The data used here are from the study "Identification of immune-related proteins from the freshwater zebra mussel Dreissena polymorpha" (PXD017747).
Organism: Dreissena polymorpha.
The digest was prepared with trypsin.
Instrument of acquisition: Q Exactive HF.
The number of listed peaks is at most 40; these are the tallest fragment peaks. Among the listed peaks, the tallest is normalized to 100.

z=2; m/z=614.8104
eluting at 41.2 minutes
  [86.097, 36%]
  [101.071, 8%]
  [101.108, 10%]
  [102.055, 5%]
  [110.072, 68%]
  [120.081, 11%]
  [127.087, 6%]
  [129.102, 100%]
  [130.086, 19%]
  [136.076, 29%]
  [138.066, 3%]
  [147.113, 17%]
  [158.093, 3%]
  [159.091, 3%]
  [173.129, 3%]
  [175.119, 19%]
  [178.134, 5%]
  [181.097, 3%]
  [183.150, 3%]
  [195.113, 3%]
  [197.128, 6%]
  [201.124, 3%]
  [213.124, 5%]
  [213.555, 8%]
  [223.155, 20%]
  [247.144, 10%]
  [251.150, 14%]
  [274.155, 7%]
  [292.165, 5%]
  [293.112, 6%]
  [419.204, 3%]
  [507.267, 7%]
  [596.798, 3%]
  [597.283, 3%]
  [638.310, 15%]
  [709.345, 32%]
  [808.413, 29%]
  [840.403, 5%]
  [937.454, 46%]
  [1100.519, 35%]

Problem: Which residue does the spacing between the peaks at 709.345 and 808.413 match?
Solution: The distance between the peaks is 99.068, which fits the residue mass of valine (V), 99.068.

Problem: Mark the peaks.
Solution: 175.12 y1; 507.27 y4; 638.31 y5; 709.35 y6; 808.41 y7; 937.45 y8; 1100.52 y9; 292.17 b2; 158.09 y1-NH3; 419.20 y3-NH3; 274.16 b2-H2O; 101.11 a1; 293.11 int. YE; 102.06 imm(E); 120.08 imm(F); 136.08 imm(Y)

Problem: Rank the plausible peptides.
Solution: KYEVAMANFR 0.99

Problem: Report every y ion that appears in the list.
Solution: y1, y4, y5, y6, y7, y8 and y9.

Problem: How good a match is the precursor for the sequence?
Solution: The m/z calculates to 614.8108, so the error is -0.6 ppm.